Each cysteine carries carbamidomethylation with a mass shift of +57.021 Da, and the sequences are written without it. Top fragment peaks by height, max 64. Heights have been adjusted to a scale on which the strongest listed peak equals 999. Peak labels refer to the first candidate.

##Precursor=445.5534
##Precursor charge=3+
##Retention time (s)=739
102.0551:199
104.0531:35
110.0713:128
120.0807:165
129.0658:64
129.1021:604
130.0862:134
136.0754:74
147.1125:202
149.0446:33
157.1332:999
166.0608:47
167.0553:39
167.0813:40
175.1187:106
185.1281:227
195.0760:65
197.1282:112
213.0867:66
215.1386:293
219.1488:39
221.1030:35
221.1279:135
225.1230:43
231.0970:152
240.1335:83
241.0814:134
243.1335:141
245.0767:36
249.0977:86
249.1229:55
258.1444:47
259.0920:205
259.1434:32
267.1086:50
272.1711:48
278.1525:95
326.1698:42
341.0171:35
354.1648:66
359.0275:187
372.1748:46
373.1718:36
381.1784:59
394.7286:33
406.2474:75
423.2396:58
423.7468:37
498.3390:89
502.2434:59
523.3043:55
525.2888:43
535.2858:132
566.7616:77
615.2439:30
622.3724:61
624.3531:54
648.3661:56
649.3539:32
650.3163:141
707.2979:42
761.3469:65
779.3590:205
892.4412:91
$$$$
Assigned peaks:
102.0551,Imm-E
104.0531,Imm-M
129.1021,y1-H2O
130.0862,y1-NH3
147.1125,y1
157.1332,a2
185.1281,b2
259.1434,y4-H2O²⁺
278.1525,y2
354.1648,int LEE-H2O
372.1748,int LEE
373.1718,int DEK
381.1784,y6-H2O²⁺
406.2474,y3
502.2434,y8-H2O²⁺
535.2858,y4
566.7616,y9-H2O²⁺
650.3163,y5
761.3469,y6-H2O
779.3590,y6
892.4412,y7
Best candidate: ALEEIEDEKMK
ID confidence: 0.99
Modifications: none
Molecular formula: C56H95N13O22S
Theoretical neutral mass: 1333.6435 Da
Explained intensity: 51%
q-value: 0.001
Source protein: Biotin and thiamin synthesis associated (Cthe_0654, A3DD60)
Organism: Acetivibrio thermocellus

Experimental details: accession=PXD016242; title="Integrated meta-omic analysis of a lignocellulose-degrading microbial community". Conditions of this sample: organism: SEM1b microbial consortium (Ruminiclostridium thermocellum, Coprothermobacter proteolyticus, Methanothermobacter thermautotrophicus and others); material: cells from culture; medium: spruce cellulose medium; time: 18 h. Protein digestion was performed with trypsin. Fragment spectra were generated by HCD and measured on Q Exactive.